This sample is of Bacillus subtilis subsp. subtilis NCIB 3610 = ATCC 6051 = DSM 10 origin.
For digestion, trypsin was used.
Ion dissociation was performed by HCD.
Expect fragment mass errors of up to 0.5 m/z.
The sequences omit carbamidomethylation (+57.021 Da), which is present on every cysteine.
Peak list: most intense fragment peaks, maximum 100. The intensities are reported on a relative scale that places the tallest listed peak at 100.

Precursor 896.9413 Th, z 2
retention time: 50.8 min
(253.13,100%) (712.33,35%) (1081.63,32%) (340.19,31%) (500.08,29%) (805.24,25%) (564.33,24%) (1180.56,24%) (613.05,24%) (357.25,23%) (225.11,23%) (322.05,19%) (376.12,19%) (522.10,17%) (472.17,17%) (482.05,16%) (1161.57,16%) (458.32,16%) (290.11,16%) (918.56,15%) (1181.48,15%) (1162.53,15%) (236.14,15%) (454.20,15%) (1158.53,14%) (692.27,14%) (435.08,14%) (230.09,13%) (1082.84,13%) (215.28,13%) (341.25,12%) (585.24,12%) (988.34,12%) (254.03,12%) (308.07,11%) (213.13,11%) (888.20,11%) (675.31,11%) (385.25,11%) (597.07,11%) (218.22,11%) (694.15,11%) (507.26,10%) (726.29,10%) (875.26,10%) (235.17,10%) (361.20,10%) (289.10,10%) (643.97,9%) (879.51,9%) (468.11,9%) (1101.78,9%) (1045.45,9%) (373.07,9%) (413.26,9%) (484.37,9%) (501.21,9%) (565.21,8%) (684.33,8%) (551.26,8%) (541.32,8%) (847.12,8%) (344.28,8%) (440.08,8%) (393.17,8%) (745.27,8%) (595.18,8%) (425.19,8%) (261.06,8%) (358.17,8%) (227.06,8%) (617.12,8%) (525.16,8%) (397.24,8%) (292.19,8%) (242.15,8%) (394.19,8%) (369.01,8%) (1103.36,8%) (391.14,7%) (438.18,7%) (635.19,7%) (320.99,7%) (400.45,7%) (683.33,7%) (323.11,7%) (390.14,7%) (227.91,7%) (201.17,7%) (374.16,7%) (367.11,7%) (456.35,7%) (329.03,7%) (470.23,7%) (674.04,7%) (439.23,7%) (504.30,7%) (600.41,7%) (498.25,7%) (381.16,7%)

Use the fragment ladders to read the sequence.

The neutral mass of the precursor (m/z 896.9413, 2+) is 1791.868 Da.

y ions read from the C-terminal end; the starting point is water plus a proton (19.018):
y2 218.22: +199.20 = perhaps A + K/Q (order unknown)
y3 289.10: +70.88 = A
y4 376.12: +87.02 = S
y5 507.26: +131.14 = M
y6 564.33: +57.07 = G
y7 692.27: +127.94 = K/Q
y9 918.56: +226.29 = perhaps E + P, or L/I + L/I (order unknown)
y10 1081.63: +163.07 = Y
y11 1180.56: +98.93 = V
MH+ exceeds the last y ion by 612.32, corresponding to an unresolved gap

b ladder, read from the N-terminal end, beginning with a proton (1.007):
b2 253.13: +252.12 = perhaps D + H (order unknown)
b3 340.19: +87.06 = S
b4 500.08: +159.89 = C(+57.02)
b6 712.33: +212.25 = perhaps D + P, or L/I + V (order unknown)
b7 875.26: +162.93 = Y

Between the cleavages of b 500.08 and y 1180.56, by the precursor mass: 113.24 = L/I

So far the sequence reads <252.12>SCLVY<226.29>(K/Q)GMSA<199.20>, with masses in place of the unread parts. L = Leu or Ile.

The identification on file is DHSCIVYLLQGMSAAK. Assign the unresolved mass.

252.12: DH, 252.086 by calculation
226.29: LL, 226.168 by calculation
199.20: AK, 199.132 by calculation
Whole peptide: calculated 1791.865 Da, measured 1791.868.

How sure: confident
Fragment annotation:
201.17	y2-NH3
218.22	y2
225.11	a2
235.17	b2-H2O
253.13	b2
289.10	y3
322.05	b3-H2O
340.19	b3
376.12	y4
472.17	a4
500.08	b4
501.21	b4 iso1
507.26	y5
541.32	y10++
564.33	y6
565.21	y6 iso1
585.24	a5
595.18	b5-H2O
675.31	y7-NH3
684.33	a6
692.27	y7
712.33	b6
875.26	b7
888.20	precursor-H2O++
918.56	y9
1081.63	y10
1180.56	y11
1181.48	y11 iso1